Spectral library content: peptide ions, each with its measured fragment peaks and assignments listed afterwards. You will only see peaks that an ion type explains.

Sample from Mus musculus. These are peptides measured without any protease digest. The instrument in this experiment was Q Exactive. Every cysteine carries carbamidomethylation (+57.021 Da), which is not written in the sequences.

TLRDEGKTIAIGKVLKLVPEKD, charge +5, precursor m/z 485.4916
187.144 205 a2
199.107 48 internal PE-28
215.138 99 b2
227.102 116 internal PE
242.186 52 internal LK
262.139 270 y2
355.196 127 internal PEK
371.239 95 b3
391.182 58 y3
488.234 999 y4
587.302 124 y5
615.309 142 b5
672.327 78 b6
800.424 176 b7
883.460 123 b8-18
986.560 76 a9
1014.558 97 b9
1057.597 115 a10
1067.584 86 b10-18
1085.593 182 b10
1198.675 61 b11
1383.792 116 b13
1409.876 47 y13
1595.952 78 b15
1724.045 237 b16
1809.125 195 y17
1819.105 248 b17-18
1837.117 473 b17
1936.189 168 b18
Conf.: 99%

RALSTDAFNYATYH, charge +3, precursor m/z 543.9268
110.071 377 immonium H
120.081 999 immonium F
136.075 501 immonium Y
155.081 41 internal AT-18
156.076 337 y1
173.092 32 internal AT
173.128 38 internal LS-28
201.123 124 internal LS
319.140 132 y2
341.226 36 b3
420.186 103 y3
428.260 43 b4
491.222 123 y4
511.301 33 b5-18
529.312 39 b5
644.334 606 b6
654.286 101 y5
715.371 503 b7
751.295 61 y6-17
768.325 73 y6
834.448 64 a8
862.439 108 b8
976.482 129 b9
Conf.: 99%